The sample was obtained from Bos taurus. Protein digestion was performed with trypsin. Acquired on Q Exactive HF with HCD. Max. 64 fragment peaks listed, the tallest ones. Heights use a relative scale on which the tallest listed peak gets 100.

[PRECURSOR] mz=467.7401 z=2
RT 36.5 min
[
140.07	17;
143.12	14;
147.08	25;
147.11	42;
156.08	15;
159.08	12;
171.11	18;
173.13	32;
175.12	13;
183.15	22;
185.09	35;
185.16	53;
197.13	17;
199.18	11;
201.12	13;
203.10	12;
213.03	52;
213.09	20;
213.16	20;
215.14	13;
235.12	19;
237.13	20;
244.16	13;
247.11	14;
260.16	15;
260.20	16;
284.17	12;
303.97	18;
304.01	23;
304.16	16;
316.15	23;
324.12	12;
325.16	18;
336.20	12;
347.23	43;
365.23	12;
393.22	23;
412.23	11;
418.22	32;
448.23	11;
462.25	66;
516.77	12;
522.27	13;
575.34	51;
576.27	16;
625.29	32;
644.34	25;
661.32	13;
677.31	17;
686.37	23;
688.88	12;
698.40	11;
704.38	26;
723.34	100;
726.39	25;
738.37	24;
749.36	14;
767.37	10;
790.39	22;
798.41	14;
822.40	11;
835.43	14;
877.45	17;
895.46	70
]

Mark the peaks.
y1 +K: 147.11
y2 +L: 260.20
y3 +S: 347.23
y4 +D: 462.25
y5 +L: 575.34
y6 +E: 704.38
y6-H2O: 686.37
b2-H2O: 213.09
a2: 203.10

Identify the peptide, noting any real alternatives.
ETELDSLK
How sure: 99%